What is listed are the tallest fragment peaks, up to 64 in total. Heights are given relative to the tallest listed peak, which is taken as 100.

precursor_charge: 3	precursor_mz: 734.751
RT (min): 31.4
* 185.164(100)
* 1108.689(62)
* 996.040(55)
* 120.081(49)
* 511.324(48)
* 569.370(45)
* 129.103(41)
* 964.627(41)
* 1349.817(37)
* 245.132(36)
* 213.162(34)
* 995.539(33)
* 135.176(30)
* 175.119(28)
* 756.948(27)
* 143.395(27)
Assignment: IVFDNTYAGLSGPAVKPIALR
Est. probability: 90%
Alternative assignments: n/a
Mods: none
Theoretical neutral mass: 2201.2208 Da
Explained intensity: 81%
Cleavages seen: 8 of 20
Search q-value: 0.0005
Organism: Eubacterium maltosivorans
Fragment ions: a2 185.164; y11 1108.689; y19²⁺+i 996.040; imm. F 120.081; y10²⁺ 511.324; y5 569.370; y9 964.627; y14 1349.817; b2 213.162; y19²⁺ 995.539; y1 175.119; y15²⁺ 756.948

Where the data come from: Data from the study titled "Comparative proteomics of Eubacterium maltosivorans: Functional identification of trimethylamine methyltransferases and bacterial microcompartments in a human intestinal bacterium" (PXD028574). Sample from Eubacterium maltosivorans. The sample: material: cells; medium: basal medium with 2.5 g/L peptone and 2.5 g/L yeast extract; treatment: carnitine; dose: 20 mM; time: late exponential phase. Protease used: trypsin. Setup: Orbitrap Exploris 480, HCD.